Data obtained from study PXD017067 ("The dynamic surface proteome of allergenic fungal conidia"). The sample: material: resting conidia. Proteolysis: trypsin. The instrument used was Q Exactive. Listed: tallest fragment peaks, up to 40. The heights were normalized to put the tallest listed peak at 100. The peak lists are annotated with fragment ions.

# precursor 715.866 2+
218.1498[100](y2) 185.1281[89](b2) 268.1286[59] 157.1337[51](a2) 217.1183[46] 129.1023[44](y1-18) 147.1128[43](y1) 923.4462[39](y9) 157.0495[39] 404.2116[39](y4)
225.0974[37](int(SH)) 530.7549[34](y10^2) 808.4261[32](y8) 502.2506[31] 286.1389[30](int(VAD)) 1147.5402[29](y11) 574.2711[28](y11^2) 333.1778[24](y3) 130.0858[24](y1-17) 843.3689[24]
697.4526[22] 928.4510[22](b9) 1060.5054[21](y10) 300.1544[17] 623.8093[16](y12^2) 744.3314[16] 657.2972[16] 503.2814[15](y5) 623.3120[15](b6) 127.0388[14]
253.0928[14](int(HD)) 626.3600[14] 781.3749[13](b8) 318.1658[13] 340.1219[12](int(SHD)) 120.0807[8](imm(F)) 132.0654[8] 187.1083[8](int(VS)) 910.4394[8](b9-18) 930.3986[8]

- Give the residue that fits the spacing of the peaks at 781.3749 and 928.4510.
  Measured gap 147.0761 versus residue mass 147.0684: a match to phenylalanine (F).

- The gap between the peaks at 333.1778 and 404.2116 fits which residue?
  Subtraction gives 71.0338, which matches the residue mass of alanine (A) (71.0371).

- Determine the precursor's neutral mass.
  1429.717 Da, the result of (m/z minus 1.00728) times 2.

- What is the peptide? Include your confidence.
  ALVSHDGTFVADAK
Match probability: 99%

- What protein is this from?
  Dipeptidyl-peptidase 5 (AFUA_2G09030, P0C959, Aspergillus fumigatus), residues 580 to 593.